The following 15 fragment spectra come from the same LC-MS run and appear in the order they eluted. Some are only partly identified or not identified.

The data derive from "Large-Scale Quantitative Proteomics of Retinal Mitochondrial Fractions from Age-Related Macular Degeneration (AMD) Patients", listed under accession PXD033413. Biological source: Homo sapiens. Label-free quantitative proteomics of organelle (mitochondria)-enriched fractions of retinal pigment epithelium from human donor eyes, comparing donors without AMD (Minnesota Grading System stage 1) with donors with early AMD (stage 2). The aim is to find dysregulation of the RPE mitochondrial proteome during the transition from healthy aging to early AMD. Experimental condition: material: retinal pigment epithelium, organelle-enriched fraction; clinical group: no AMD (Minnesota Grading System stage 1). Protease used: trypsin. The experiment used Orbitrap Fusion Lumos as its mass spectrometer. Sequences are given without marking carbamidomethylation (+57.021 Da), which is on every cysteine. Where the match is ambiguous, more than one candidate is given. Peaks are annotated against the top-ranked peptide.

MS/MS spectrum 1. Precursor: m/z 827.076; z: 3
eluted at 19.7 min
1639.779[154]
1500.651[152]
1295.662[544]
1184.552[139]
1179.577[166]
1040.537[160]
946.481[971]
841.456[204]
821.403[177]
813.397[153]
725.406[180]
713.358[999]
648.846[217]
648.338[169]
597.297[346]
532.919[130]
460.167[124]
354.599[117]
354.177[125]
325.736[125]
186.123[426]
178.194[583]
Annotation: y6 (713.36); y7 +K (841.46); y9 +QA (1040.54); y12 +PAS (1295.66); y12++ (648.34); y18++ (946.48); b5 (460.17); b12 (1184.55); parent-NH3+++ (821.40); internal GK (186.12); internal PQGEGK (597.30)
Assignment: SEGEGKPQGEGKPASQAKPESQPR (very likely)
Elemental formula: C102H167N33O39
Explained intensity: 67%
Organism: Homo sapiens
Neutral mass: 2478.206 Da
Order not fixed by the main ion series: S1-G5, P7-K12, P13-S15, Q16-A17, P19-R24

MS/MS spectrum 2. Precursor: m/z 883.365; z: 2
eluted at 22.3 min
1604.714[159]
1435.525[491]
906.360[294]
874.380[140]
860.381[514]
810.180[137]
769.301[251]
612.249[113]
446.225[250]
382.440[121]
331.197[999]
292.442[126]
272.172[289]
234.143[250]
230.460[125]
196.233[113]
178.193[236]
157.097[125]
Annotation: y2 +SK (234.14); y3 +P (331.20); y4 +D (446.23); y8 (860.38); b7 (769.30); b8 +H (906.36); b13 (1435.53); a2 (157.10)
Assignment: SPASCHEHPMADDPSK (very likely)
Elemental formula: C71H108N22O27S2
Explained intensity: 67%
Organism: Homo sapiens
Neutral mass: 1764.715 Da
Order not fixed by the main ion series: S1-E7, P9-D12, S15-K16

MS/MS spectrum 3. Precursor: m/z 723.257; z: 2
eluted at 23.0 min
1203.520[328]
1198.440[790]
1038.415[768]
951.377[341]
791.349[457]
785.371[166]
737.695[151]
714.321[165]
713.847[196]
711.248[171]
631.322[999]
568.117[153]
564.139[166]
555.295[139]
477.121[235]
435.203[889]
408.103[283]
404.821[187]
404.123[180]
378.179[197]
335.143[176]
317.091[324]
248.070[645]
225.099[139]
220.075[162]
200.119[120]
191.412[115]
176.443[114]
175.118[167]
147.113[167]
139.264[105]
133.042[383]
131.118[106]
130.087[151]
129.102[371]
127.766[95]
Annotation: y1 +K (147.11); y3 +CA (378.18); y4 +G (435.20); y6 +PV (631.32); y7 +C (791.35); y8 +C (951.38); y9 +S (1038.42); y10 +C (1198.44); b2 +SC (248.07); b3 +C (408.10); y1-H2O (129.10); y1-NH3 (130.09); b4-H2O (477.12); a2 (220.08); C(cam) immonium (133.04)
Assignment: SCCSCCPVGCAK (near certain)
Elemental formula: C52H88N18O20S5
Explained intensity: 66%
Neutral mass: 1444.499 Da
Order not fixed by the main ion series: S1-C2, P7-V8, C10-A11

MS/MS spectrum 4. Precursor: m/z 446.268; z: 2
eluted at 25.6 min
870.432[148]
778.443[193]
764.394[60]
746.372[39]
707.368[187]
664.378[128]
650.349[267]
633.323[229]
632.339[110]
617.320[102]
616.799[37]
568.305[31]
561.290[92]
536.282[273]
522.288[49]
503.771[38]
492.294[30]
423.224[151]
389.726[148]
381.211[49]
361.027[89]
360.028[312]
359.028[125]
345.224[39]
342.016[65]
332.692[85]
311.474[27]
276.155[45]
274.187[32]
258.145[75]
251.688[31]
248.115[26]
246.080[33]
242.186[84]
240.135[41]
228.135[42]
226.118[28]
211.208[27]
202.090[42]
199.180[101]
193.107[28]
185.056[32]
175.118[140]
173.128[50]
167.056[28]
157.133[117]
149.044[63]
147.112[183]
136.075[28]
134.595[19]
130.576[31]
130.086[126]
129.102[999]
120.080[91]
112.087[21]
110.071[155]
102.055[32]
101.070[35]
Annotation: y1 +K (147.11); y2 +E (276.16); y3 +F (423.22); y4 +V (522.29); y5 +Q (650.35); y6 +K (778.44); y6++ (389.73); b2 +IK (242.19); y1-H2O (129.10); y1-NH3 (130.09); y2-H2O (258.15); y5-H2O (632.34); y5-NH3 (633.32); y6-NH3++ (381.21); Q immonium (101.07); E immonium (102.06); F immonium (120.08)
Assignment: IKQVFEK (near certain)
Elemental formula: C42H70N10O11
Explained intensity: 49%
Neutral mass: 890.521 Da
Order not fixed by the main ion series: none

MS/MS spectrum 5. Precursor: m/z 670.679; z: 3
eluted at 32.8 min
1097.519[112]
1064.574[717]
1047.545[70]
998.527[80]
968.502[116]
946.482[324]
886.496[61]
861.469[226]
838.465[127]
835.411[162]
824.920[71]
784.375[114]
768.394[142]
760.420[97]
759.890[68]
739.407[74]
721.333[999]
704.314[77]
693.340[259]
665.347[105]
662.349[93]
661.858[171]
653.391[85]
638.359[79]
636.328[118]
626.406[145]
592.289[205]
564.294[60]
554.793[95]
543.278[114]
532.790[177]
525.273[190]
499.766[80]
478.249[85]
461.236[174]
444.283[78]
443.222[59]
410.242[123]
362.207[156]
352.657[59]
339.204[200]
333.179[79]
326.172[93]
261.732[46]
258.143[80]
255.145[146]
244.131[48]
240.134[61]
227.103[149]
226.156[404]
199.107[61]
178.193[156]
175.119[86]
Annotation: y3 +SQK (362.21); y5 +YI (638.36); y6 +T (739.41); y9 +PEV (1064.57); y9++ (532.79); b4 (478.25); b5 +N (592.29); b6 +E (721.33); b8 +PK (946.48); b11++ +PEV (636.33); y9-NH3 (1047.55); b6-NH3++ (352.66); a5 (564.29); a6 (693.34); internal PK (226.16); internal EP (227.10); internal PEV (326.17)
Assignment: RASYNEPKPEVTYISQK (near certain)
Elemental formula: C89H140N24O29
Explained intensity: 51%
Organism: Homo sapiens
Neutral mass: 2009.015 Da
Order not fixed by the main ion series: R1-Y4, P7-K8, P9-V11, Y13-I14, S15-K17

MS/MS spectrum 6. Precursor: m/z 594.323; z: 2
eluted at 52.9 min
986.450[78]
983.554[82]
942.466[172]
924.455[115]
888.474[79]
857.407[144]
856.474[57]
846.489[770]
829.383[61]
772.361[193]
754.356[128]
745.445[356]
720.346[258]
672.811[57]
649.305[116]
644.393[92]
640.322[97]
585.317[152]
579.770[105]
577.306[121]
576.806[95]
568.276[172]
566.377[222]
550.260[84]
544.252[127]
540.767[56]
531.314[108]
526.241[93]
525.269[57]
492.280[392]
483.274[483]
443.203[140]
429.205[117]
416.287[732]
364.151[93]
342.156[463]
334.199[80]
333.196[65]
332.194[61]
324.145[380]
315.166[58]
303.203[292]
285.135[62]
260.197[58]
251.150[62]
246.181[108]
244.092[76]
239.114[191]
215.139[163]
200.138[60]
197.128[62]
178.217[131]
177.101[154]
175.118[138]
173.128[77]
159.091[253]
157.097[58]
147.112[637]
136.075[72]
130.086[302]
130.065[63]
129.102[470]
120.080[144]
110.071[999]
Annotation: y1 +K (147.11); y2 +V (246.18); y3 +G (303.20); y4 +I (416.29); y5 +D (531.31); y6 +I (644.39); y7 +T (745.45); y8 +T (846.49); y9 +H (983.55); y9++ (492.28); b3 +GFH (342.16); b4 +T (443.20); b5 +T (544.25); b7 +ID (772.36); b9 +IG (942.47); y1-H2O (129.10); y1-NH3 (130.09); y9-H2O++ (483.27); b3-H2O (324.15); b5-H2O (526.24); b7-H2O (754.36); b9-H2O (924.46); a2 (177.10); parent-H2O++ (585.32); internal GV (157.10); internal TI-H2O (197.13); internal TI (215.14); internal HT (239.11); internal FH (285.14); H immonium (110.07); F immonium (120.08)
Assignment: GFHTTIDIGVK (near certain)
Elemental formula: C54H86N14O16
Explained intensity: 72%
Organism: Homo sapiens
Neutral mass: 1186.631 Da
Order not fixed by the main ion series: G1-F2

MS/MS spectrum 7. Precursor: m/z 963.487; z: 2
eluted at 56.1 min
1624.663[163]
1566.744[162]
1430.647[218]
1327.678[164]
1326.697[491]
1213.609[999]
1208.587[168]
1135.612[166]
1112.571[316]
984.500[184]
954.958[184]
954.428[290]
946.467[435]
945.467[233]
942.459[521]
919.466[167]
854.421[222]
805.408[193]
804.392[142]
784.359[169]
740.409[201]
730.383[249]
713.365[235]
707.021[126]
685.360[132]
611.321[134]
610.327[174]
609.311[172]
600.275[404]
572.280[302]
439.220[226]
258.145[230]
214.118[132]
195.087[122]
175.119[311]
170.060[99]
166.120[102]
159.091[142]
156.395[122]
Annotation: y1 +R (175.12); y6 (730.38); y8 +PD (942.46); y10 +GL (1112.57); y11 +T (1213.61); y12 +I (1326.70); b5 (600.28); b6 +I (713.37); b9 +TGL (984.50); a5 (572.28); a6 (685.36); internal EK (258.15)
Assignment: IDSFHITGLPDNSEKPR (very likely)
Elemental formula: C84H132N24O28
Explained intensity: 48%
Organism: Homo sapiens
Neutral mass: 1924.959 Da
Order not fixed by the main ion series: I1-H5, G8-L9, P10-D11, N12-P16

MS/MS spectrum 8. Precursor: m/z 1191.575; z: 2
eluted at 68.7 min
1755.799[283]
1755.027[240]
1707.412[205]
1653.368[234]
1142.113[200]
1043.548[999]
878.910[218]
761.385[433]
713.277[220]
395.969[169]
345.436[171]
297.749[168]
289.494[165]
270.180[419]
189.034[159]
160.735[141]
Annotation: y7 (761.39); y10 +PGK (1043.55); y17 (1755.80); b3 +GVL (270.18)
Assignment: GVLLEDPEQGGEDPGKPSDAMLK (toss-up)
Neutral mass: 2381.135 Da

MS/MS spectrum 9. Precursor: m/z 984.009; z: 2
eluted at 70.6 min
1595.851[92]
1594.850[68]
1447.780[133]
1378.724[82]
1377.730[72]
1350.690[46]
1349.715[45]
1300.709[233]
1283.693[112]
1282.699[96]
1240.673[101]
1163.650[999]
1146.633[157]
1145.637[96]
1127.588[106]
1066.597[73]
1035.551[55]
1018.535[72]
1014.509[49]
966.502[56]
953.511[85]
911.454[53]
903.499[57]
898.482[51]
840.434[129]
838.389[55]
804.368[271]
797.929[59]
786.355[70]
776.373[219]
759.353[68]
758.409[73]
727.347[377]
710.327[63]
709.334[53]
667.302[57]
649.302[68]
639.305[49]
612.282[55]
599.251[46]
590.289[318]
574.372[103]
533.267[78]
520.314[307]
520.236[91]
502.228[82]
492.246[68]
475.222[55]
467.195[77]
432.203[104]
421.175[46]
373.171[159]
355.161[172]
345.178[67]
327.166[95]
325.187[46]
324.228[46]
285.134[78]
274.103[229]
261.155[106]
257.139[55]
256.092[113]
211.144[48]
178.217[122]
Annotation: y2 +NK (261.16); y5 +SGQ (533.27); y6 +G (590.29); y7 +H (727.35); y8 +I (840.43); y9 +L (953.51); y10 +L (1066.60); y11 +P (1163.65); y12 +H (1300.71); y13 +F (1447.78); y14 +F (1594.85); y14++ (797.93); b3 +GDT (274.10); b4 +V (373.17); b5 +F (520.24); b6 +F (667.30); b7 +H (804.37); b9 +PL (1014.51); b10 +L (1127.59); b11 +I (1240.67); b12 +H (1377.73); y7-H2O (709.33); y7-NH3 (710.33); y11-H2O (1145.64); y11-NH3 (1146.63); y12-H2O (1282.70); y12-NH3 (1283.69); b3-H2O (256.09); b4-H2O (355.16); b5-H2O (502.23); b6-H2O (649.30); b7-H2O (786.36); a4 (345.18); a5 (492.25); a7 (776.37); internal PL (211.14); internal FH-CO (257.14); internal FH (285.13); internal PLL (324.23); internal FFH (432.20); internal PLLIH (574.37); b12 isotope (1378.72); y14 isotope (1595.85)
Assignment: GDTVFFHPLLIHGSGQNK (near certain)
Elemental formula: C90H135N25O25
Explained intensity: 79%
Organism: Homo sapiens
Neutral mass: 1966.003 Da
Order not fixed by the main ion series: G1-T3, S14-Q16, N17-K18

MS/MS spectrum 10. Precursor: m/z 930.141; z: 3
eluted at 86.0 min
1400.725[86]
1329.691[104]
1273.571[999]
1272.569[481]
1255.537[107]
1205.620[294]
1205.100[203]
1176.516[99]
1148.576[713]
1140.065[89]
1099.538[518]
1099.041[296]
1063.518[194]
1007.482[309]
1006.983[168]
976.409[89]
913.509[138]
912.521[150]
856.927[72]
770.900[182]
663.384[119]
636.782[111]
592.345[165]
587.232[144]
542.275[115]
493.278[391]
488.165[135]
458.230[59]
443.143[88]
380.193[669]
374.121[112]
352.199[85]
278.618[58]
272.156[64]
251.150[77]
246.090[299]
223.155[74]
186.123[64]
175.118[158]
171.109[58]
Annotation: y1 +R (175.12); y13++ (770.90); y15++ +GD (856.93); y18++ +GNE (1006.98); y19++ +L (1063.52); y20++ +A (1099.04); y21++ +V (1148.58); y22++ +I (1205.10); b3 +[Acetyl]-SIH (380.19); b4 +I (493.28); b5 +V (592.35); b6 +A (663.38); y21-NH3++ (1140.07); a3 (352.20); internal IH-CO (223.16); internal IH (251.15); y18++ isotope (1007.48); y20++ isotope (1099.54)
Assignment: [Acetyl]-SIHIVALGNEGDTFHQDNRPSGLIR (very likely)
Elemental formula: C120H190N38O39
Explained intensity: 54%
Organism: Homo sapiens
Neutral mass: 2787.401 Da
Order not fixed by the main ion series: S1-H3, G8-E10, G11-D12, T13-I24

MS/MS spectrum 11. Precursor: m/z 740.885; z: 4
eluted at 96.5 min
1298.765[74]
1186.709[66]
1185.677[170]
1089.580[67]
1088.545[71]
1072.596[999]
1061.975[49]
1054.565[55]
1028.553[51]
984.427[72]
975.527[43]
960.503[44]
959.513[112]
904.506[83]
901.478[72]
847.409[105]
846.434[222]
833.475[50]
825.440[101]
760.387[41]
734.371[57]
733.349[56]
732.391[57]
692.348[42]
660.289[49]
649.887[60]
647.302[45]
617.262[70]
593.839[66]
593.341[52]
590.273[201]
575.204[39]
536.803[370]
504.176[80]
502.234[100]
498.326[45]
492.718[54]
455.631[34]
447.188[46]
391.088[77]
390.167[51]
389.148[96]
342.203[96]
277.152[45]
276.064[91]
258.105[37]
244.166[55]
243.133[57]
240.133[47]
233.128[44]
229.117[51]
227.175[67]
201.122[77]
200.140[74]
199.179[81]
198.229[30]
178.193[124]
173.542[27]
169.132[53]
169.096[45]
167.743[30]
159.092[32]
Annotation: y7 (833.48); y8 +A (904.51); y9 +A (975.53); y10 +P (1072.60); y10++ (536.80); y11 +I (1185.68); y11++ (593.34); y12 +L (1298.77); y12++ (649.89); y16++ (901.48); b2 +AK (200.14); b7 (733.35); b8 +I (846.43); b9 +L (959.51); b10 +E (1088.55); internal PA (169.10); internal IL-CO (199.18); internal SI (201.12); internal IL (227.18); internal DI (229.12); internal PAA (240.13); internal LE (243.13); internal DC (276.06); internal DIL (342.20); internal CDI (389.15); internal PYE (390.17); internal DCD (391.09); internal PYEG (447.19); internal CDIL (502.23); internal DCDI (504.18); internal PYEGSI (647.30); y11++ isotope (593.84)
Assignment: AKPYEGSILEADCDILIPAASEKQLTK (very likely)
Elemental formula: C130H214N32O44S
Explained intensity: 67%
Organism: Homo sapiens
Neutral mass: 2959.511 Da
Order not fixed by the main ion series: A1-K2, P3-S7, D12-I15, S21-K27

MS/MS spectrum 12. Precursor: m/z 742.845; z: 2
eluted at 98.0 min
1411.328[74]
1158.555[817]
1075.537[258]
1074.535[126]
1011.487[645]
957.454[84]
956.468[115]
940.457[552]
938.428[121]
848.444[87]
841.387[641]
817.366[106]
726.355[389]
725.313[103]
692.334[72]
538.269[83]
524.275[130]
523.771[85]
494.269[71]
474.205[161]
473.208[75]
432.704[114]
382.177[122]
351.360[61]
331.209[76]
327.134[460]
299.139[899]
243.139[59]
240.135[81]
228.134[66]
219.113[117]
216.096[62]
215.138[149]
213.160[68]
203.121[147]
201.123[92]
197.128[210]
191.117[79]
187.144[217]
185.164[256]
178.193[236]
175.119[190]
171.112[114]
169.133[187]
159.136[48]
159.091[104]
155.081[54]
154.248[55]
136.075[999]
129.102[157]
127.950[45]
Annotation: y1 +R (175.12); y3 +VG (331.21); y4 +Y (494.27); y6 +TM (726.36); y7 +D (841.39); y8 +V (940.46); y9 +A (1011.49); y10 +F (1158.56); b2 +YY (327.13); b3 +F (474.21); a2 (299.14); internal AV (171.11); internal FA-CO (191.12); internal FA (219.11); internal YFA (382.18); Y immonium (136.08)
Assignment: YYFAVDTMYVGR (near certain)
Elemental formula: C70H97N15O19S
Explained intensity: 61%
Organism: Homo sapiens
Neutral mass: 1483.675 Da
Order not fixed by the main ion series: T7-M8, V10-G11

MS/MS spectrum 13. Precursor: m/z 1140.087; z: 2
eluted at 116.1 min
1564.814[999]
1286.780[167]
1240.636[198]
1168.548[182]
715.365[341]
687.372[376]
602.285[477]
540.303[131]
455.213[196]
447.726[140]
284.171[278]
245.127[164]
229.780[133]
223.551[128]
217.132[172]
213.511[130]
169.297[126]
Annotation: y2 +HK (284.17); y13 (1564.81); b2 +FP (245.13); b5 +LED (602.29); b6 +I (715.37); a2 (217.13); a6 (687.37); internal PLED (455.21)
Assignment: FPLEDIPLDEKEAAQWLHK (toss-up)
Neutral mass: 2278.159 Da

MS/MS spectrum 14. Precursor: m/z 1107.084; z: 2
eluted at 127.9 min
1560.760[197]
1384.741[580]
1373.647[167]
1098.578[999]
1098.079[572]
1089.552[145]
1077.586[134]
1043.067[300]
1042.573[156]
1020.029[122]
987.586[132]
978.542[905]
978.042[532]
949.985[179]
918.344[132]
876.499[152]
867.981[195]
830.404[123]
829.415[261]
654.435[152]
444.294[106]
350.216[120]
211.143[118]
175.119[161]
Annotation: y1 +R (175.12); y4 +LVG (444.29); y6 +PL (654.44); y8 +FW (987.59); y11 +PHY (1384.74); y16++ (978.04); y17++ +E (1042.57); b7 (829.42); b11 (1373.65); b17++ (1020.03); parent-H2O++ (1098.08); parent-NH3++ (1098.58); internal PI (211.14); y16++ isotope (978.54); y17++ isotope (1043.07)
Assignment: EEGFPIRPHYFWPLLVGR (very likely)
Elemental formula: C108H153N27O24
Explained intensity: 79%
Organism: Homo sapiens
Neutral mass: 2212.153 Da
Order not fixed by the main ion series: G3-R7, P8-Y10, P13-L14, L15-G17

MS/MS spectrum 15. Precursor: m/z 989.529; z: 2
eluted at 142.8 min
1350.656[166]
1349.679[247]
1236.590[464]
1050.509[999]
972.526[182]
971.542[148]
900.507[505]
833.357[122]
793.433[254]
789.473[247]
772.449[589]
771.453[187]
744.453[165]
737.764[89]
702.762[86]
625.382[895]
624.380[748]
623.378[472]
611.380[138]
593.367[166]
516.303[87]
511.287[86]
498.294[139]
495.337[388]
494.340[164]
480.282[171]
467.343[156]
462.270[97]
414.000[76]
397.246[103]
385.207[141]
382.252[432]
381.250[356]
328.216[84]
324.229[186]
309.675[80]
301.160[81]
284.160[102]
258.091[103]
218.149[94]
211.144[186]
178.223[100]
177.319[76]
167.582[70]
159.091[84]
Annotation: y2 +AK (218.15); y7 (793.43); y9 +PC (1050.51); y10 +W (1236.59); y11 +L (1349.68); b5 (516.30); b3-H2O (284.16); b4-H2O (397.25); b5-H2O (498.29); b6-H2O (611.38); W immonium (159.09)
Assignment: LSTLTLLWPCPMTFVAK (very likely)
Elemental formula: C93H148N20O23S2
Explained intensity: 26%
Organism: Homo sapiens
Neutral mass: 1977.043 Da
Order not fixed by the main ion series: L1-T5, P9-C10, P11-V15, A16-K17